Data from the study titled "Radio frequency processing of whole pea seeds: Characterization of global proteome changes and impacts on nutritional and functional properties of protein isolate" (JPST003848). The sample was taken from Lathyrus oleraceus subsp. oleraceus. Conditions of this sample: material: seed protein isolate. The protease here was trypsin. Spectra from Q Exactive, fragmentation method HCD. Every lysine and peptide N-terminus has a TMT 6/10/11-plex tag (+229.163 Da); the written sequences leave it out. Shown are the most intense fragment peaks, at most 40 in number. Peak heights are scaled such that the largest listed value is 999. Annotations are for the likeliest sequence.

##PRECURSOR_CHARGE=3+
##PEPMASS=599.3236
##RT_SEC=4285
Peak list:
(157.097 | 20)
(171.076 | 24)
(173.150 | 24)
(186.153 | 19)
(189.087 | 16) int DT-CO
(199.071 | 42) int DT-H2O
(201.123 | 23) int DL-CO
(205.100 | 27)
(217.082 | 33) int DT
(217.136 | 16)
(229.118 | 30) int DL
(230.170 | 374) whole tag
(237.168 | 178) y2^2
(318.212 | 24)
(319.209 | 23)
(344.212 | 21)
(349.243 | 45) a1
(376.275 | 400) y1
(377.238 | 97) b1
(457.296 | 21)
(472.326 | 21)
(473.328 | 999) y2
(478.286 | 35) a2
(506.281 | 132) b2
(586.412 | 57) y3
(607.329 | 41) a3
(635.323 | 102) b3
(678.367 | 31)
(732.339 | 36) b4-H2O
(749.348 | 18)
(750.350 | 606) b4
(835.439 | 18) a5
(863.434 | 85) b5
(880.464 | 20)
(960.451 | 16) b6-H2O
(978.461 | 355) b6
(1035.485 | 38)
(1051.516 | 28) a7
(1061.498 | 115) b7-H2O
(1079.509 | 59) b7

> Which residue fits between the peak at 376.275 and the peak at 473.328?
The peaks are 97.053 apart, matching proline (P) with residue mass 97.053.

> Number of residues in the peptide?
11 amino acid residues.

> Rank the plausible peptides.
FEEDLDTMLPK
Confidence: confident, 99%

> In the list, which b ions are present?
b1, b2, b3, b4, b5, b6 and b7.

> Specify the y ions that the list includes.
y1, y2 and y3.

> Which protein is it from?
Uncharacterized protein (KIW84_056609, A0A9D4X107, Pisum sativum), residues 338 to 348 (not unique: other genes encoding it, 6).